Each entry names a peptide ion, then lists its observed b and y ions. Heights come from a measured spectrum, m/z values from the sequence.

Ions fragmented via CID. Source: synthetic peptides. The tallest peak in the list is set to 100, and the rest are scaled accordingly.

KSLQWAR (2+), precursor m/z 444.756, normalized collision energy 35
175.119 <9> [y(1)]
216.134 <3> [b(2)]
229.142 <1> [b(4)^2]
246.156 <4> [y(2)]
280.651 <1> [y(4)^2]
322.182 <1> [b(5)^2]
329.218 <2> [b(3)]
337.193 <2> [y(5)^2]
380.709 <3> [y(6)^2]
432.235 <18> [y(3)]
457.277 <1> [b(4)]
560.294 <19> [y(4)]
643.356 <2> [b(5)]
673.378 <34> [y(5)]
714.393 <7> [b(6)]
760.410 <100> [y(6)]

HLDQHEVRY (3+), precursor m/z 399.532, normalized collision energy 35
126.079 <1> [b(2)^2]
169.595 <1> [y(2)^2]
183.592 <1> [b(3)^2]
283.650 <1> [y(4)^2]
430.206 <3> [b(7)^2]
437.251 <75> [y(3)]
473.723 <27> [y(7)^2]
494.236 <46> [b(4)]
508.257 <1> [b(8)^2]
530.265 <48> [y(8)^2]
566.293 <100> [y(4)]
631.295 <5> [b(5)]
703.352 <9> [y(5)]
760.337 <1> [b(6)]
831.411 <1> [y(6)]
859.406 <1> [b(7)]
946.438 <1> [y(7)]

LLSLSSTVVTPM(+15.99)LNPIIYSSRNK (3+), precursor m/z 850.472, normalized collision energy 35
261.156 <1> [y(2)]
296.164 <2> [y(5)^2]
314.207 <2> [b(3)]
377.696 <1> [y(6)^2]
417.257 <1> [y(3)]
427.292 <2> [b(4)]
434.238 <1> [y(7)^2]
504.289 <1> [y(4)]
514.324 <2> [b(5)]
539.306 <2> [y(9)^2]
591.321 <3> [y(5)]
596.328 <1> [y(10)^2]
601.356 <4> [b(6)]
702.403 <5> [b(7)]
726.387 <3> [y(12)^2]
754.384 <8> [y(6)]
774.914 <26> [y(13)^2]
801.472 <12> [b(8)]
825.438 <39> [y(14)^2]
867.468 <3> [y(7)]
874.972 <100> [y(15)^2]
900.540 <4> [b(9)]
924.506 <29> [y(16)^2]
975.030 <14> [y(17)^2]
980.552 <2> [y(8)]
1001.588 <3> [b(10)]
1018.546 <24> [y(18)^2]
1062.062 <16> [y(19)^2]
1077.605 <2> [y(9)]
1098.641 <3> [b(11)]
1118.604 <6> [y(20)^2]
1162.120 <19> [y(21)^2]
1191.648 <1> [y(10)]
1218.662 <1> [y(22)^2]
1245.676 <1> [b(12)]
1304.732 <1> [y(11)]
1358.760 <1> [b(13)]
1451.767 <1> [y(12)]
1569.856 <1> [b(15)]
1649.868 <1> [y(14)]

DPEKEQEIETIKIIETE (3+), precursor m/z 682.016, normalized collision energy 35
213.087 <1> [b(2)]
235.616 <1> [b(4)^2]
249.108 <5> [y(2)]
342.130 <6> [b(3)]
364.167 <1> [b(6)^2]
366.711 <1> [y(6)^2]
378.151 <7> [y(3)]
423.253 <1> [y(7)^2]
428.688 <2> [b(7)^2]
470.225 <1> [b(4)]
485.230 <6> [b(8)^2]
491.235 <2> [y(4)]
538.298 <1> [y(9)^2]
549.751 <3> [b(9)^2]
594.840 <4> [y(10)^2]
599.267 <5> [b(5)]
600.275 <8> [b(10)^2]
604.319 <3> [y(5)]
656.817 <4> [b(11)^2]
659.361 <2> [y(11)^2]
720.864 <4> [b(12)^2]
723.390 <1> [y(12)^2]
727.326 <1> [b(6)]
732.414 <6> [y(6)]
777.406 <14> [b(13)^2]
833.949 <100> [b(14)^2]
845.498 <3> [y(7)]
851.959 <1> [y(14)^2]
856.368 <4> [b(7)]
898.470 <43> [b(15)^2]
916.480 <1> [y(15)^2]
946.546 <3> [y(8)]
948.994 <25> [b(16)^2]
969.452 <4> [b(8)]
1075.588 <2> [y(9)]
1098.495 <2> [b(9)]
1188.672 <1> [y(10)]
1199.543 <1> [b(10)]
1312.627 <2> [b(11)]
1440.722 <1> [b(12)]

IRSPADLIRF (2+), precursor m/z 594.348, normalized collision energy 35
166.086 <1> [y(1)]
263.161 <1> [b(5)^2]
270.192 <8> [b(2)]
320.674 <1> [b(6)^2]
322.187 <3> [y(2)]
332.195 <1> [y(5)^2]
357.224 <4> [b(3)]
377.216 <2> [b(7)^2]
416.240 <1> [y(7)^2]
433.758 <1> [b(8)^2]
435.271 <2> [y(3)]
454.277 <1> [b(4)]
459.756 <1> [y(8)^2]
511.809 <33> [b(9)^2]
525.314 <2> [b(5)]
537.806 <1> [y(9)^2]
548.355 <100> [y(4)]
640.341 <90> [b(6)]
663.382 <3> [y(5)]
734.420 <2> [y(6)]
753.425 <12> [b(7)]
831.472 <14> [y(7)]
866.509 <8> [b(8)]
918.504 <24> [y(8)]
1022.611 <2> [b(9)]
1074.605 <1> [y(9)]

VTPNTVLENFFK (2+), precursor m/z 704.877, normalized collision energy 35
201.123 <1> [b(2)]
294.181 <1> [y(2)]
298.176 <1> [b(3)]
399.213 <1> [y(6)^2]
412.219 <1> [b(4)]
441.250 <2> [y(3)]
448.747 <1> [y(7)^2]
499.271 <1> [y(8)^2]
513.267 <1> [b(5)]
555.293 <2> [y(4)]
556.293 <1> [y(9)^2]
604.819 <100> [y(10)^2]
612.335 <3> [b(6)]
655.343 <5> [y(11)^2]
684.335 <4> [y(5)]
725.419 <2> [b(7)]
797.419 <4> [y(6)]
854.462 <1> [b(8)]
896.488 <2> [y(7)]
968.505 <1> [b(9)]
997.535 <1> [y(8)]
1111.578 <1> [y(9)]
1115.573 <1> [b(10)]
1208.631 <7> [y(10)]
1262.642 <1> [b(11)]
1309.679 <1> [y(11)]

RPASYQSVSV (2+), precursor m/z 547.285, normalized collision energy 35
205.118 <18> [y(2)]
254.161 <1> [b(2)]
288.150 <1> [b(5)^2]
304.187 <2> [y(3)]
325.198 <1> [b(3)]
352.180 <1> [b(6)^2]
391.219 <5> [y(4)]
395.696 <5> [b(7)^2]
412.230 <1> [b(4)]
445.230 <16> [b(8)^2]
488.746 <100> [b(9)^2]
519.277 <1> [y(5)]
575.294 <2> [b(5)]
682.341 <1> [y(6)]
703.352 <6> [b(6)]
769.373 <1> [y(7)]
790.384 <5> [b(7)]
840.410 <1> [y(8)]
889.453 <42> [b(8)]
976.485 <4> [b(9)]

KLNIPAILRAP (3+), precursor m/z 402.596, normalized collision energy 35
116.071 <1> [y(1)]
172.108 <1> [y(3)^2]
187.108 <2> [y(2)]
228.650 <13> [y(4)^2]
235.160 <1> [b(4)^2]
242.186 <2> [b(2)]
283.687 <32> [b(5)^2]
285.192 <43> [y(5)^2]
319.205 <17> [b(6)^2]
320.711 <42> [y(6)^2]
343.209 <25> [y(3)]
356.229 <3> [b(3)]
369.237 <28> [y(7)^2]
375.747 <31> [b(7)^2]
425.779 <1> [y(8)^2]
432.289 <13> [b(8)^2]
456.293 <100> [y(4)]
469.313 <26> [b(4)]
482.801 <1> [y(9)^2]
510.340 <5> [b(9)^2]
539.343 <2> [y(10)^2]
545.858 <6> [b(10)^2]
566.366 <12> [b(5)]
569.377 <24> [y(5)]
637.403 <68> [b(6)]
640.414 <17> [y(6)]
737.467 <1> [y(7)]
750.487 <11> [b(7)]
863.571 <1> [b(8)]
964.594 <1> [y(9)]
1019.672 <1> [b(9)]

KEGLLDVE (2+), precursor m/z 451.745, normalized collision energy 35
148.060 <34> [y(1)]
247.129 <21> [y(2)]
258.145 <2> [b(2)]
315.166 <1> [b(3)]
328.684 <3> [b(6)^2]
362.156 <14> [y(3)]
378.219 <14> [b(7)^2]
428.250 <21> [b(4)]
475.240 <12> [y(4)]
541.334 <37> [b(5)]
588.324 <1> [y(5)]
645.345 <3> [y(6)]
656.361 <42> [b(6)]
755.430 <100> [b(7)]
774.388 <1> [y(7)]